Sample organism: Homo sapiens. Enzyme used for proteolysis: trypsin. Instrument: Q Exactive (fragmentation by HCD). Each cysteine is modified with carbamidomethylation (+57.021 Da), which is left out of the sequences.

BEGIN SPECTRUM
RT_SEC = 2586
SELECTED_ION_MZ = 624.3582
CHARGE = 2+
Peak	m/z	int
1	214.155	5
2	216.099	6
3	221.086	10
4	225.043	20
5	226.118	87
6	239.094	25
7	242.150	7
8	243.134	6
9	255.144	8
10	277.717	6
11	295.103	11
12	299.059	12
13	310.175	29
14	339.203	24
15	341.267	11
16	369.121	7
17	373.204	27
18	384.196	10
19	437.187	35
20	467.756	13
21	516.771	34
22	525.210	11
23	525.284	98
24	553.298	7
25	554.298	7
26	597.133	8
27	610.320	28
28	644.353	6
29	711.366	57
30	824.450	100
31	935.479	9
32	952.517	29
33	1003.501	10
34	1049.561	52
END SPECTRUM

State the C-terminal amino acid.
Lysine, symbol K.

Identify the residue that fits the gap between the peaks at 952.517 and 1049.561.
Here the gap is 97.044, a match for proline (P) with its residue mass of 97.053.

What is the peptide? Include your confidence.
VVPQLTGGSVYK
Match probability: 99%

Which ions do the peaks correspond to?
[(214.155, "internal-QL-CO"), (216.099, "internal-TGG"), (226.118, "internal-PQ"), (242.150, "internal-QL"), (310.175, "y(2)+"), (339.203, "internal-PQL"), (467.756, "y(9)-H2O++"), (516.771, "y(10)-NH3++"), (525.284, "y(10)++"), (553.298, "y(5)+"), (610.320, "y(6)+"), (711.366, "y(7)+"), (824.450, "y(8)+"), (935.479, "y(9)-NH3+"), (952.517, "y(9)+"), (1049.561, "y(10)+")]

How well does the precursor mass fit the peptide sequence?
Error in ppm: +7.8 (calculated m/z 624.3533).

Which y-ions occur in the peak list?
y2, y5, y6, y7, y8, y9 and y10.